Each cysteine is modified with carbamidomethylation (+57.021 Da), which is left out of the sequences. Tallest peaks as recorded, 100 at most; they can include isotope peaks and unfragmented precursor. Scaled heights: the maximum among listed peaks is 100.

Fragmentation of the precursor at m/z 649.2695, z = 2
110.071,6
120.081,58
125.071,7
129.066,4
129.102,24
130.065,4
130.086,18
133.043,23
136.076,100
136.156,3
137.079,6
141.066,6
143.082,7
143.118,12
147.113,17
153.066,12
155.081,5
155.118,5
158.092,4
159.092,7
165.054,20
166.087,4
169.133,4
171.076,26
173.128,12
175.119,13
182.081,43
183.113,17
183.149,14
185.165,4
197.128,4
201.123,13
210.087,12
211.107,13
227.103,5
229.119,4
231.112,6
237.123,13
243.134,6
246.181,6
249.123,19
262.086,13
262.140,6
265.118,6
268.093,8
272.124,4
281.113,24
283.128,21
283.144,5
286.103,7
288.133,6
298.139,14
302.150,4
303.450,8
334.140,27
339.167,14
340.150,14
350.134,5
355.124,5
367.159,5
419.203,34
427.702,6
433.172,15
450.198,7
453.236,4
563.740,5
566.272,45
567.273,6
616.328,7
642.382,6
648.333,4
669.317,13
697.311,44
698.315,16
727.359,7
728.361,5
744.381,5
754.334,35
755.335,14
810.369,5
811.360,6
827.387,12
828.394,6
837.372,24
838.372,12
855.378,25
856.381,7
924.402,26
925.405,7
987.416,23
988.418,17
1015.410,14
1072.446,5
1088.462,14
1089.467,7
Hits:
  RFDFMGTCTY (high, 99%)
Mass error: -1.8 ppm
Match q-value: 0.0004
Species: Homo sapiens
Measured neutral mass: 1296.524 Da
Cleavage: one end was not made by the enzyme
Assignments: [(120.08, "imm F"), (133.04, "imm C(cam)"), (136.08, "imm Y"), (137.08, "imm Y isotope"), (182.08, "y1"), (265.12, "y2-H2O"), (283.13, "y2"), (340.15, "b5-H2O 2+"), (419.20, "b3"), (566.27, "b4"), (567.27, "b4 isotope"), (669.32, "a5"), (697.31, "b5"), (698.32, "b5 isotope"), (754.33, "b6"), (755.34, "b6 isotope"), (827.39, "a7"), (828.39, "a7 isotope"), (837.37, "b7-H2O"), (838.37, "b7-H2O isotope"), (855.38, "b7"), (856.38, "b7 isotope"), (987.42, "a8"), (988.42, "a8 isotope"), (1015.41, "b8")]

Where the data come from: Sample species: Homo sapiens. The sample: material: sputum. Proteolysis was carried out with trypsin. What were the spectra measured on? Q Exactive HF.